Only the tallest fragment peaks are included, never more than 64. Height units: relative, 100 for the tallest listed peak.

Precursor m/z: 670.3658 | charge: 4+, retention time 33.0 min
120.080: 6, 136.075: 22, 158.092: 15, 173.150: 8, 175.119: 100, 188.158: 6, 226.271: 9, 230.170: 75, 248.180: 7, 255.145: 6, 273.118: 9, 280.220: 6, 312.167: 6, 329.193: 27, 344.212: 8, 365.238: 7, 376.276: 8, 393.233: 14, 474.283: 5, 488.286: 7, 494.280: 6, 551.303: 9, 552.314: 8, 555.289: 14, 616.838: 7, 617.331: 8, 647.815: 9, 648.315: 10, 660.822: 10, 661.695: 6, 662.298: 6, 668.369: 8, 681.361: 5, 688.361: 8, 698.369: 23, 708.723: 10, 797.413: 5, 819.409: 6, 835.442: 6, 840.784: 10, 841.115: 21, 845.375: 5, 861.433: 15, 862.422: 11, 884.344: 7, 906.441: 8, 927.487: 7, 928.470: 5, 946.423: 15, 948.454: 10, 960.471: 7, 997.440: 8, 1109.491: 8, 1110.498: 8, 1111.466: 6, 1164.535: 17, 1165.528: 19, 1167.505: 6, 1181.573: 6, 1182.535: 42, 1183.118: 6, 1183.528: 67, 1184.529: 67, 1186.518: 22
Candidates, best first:
* [+229.1629]-K[+229.1629]VC[+57.0215]EQEEK[+229.1629]YEIPEGPR - almost certain, 99%
Modifications: a TMT 6/10/11-plex tag on the N-terminus, a TMT 6/10/11-plex tag on K1, carbamidomethylation on C3 and a TMT 6/10/11-plex tag on K8
Calculated monoisotopic mass: 2677.4354 Da
Precursor mass error: -0.5 ppm
Matched intensity: 36%
Protein's organism: Homo sapiens
Precursor neutral mass: 2677.434 Da
Order not fixed by the main ion series: K1-E4, P12-E13, G14-P15
Interpreted peaks:
120.080: 6 ?, 136.075: 22 Y immonium, 158.092: 15 y1-NH3+, 173.150: 8 ?, 175.119: 100 y1+, 188.158: 6 ?, 226.271: 9 ?, 230.170: 75 cleaved tag, 248.180: 7 ?, 255.145: 6 y2-NH3+, 273.118: 9 ?, 280.220: 6 ?, 312.167: 6 y3-NH3+, 329.193: 27 y3+, 344.212: 8 ?, 365.238: 7 ?, 376.276: 8 ?, 393.233: 14 ?, 474.283: 5 ?, 488.286: 7 b4++, 494.280: 6 ?, 551.303: 9 ?, 552.314: 8 b5++, 555.289: 14 y5+, 616.838: 7 b6++, 617.331: 8 ?, 647.815: 9 ?, 648.315: 10 ?, 660.822: 10 ?, 661.695: 6 ?, 662.298: 6 ?, 668.369: 8 y6+, 681.361: 5 b7++, 688.361: 8 ?, 698.369: 23 ?, 708.723: 10 b11+++, 797.413: 5 y7+, 819.409: 6 ?, 835.442: 6 b15+++, 840.784: 10 ?, 841.115: 21 ?, 845.375: 5 ?, 861.433: 15 ?, 862.422: 11 ?, 884.344: 7 ?, 906.441: 8 ?, 927.487: 7 ?, 928.470: 5 ?, 946.423: 15 ?, 948.454: 10 ?, 960.471: 7 y8+, 997.440: 8 ?, 1109.491: 8 ?, 1110.498: 8 ?, 1111.466: 6 ?, 1164.535: 17 ?, 1165.528: 19 ?, 1167.505: 6 ?, 1181.573: 6 ?, 1182.535: 42 ?, 1183.118: 6 ?, 1183.528: 67 ?, 1184.529: 67 ?, 1186.518: 22 ?

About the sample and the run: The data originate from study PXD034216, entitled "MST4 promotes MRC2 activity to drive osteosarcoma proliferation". Organism of origin: Homo sapiens. The sample: strain: SaOS-2; material: osteosarcoma cells; tmt mix: MST4 overexpression and empty vector control, three replicates each. Digestion: trypsin. Fragmentation: HCD; instrument: Orbitrap Fusion.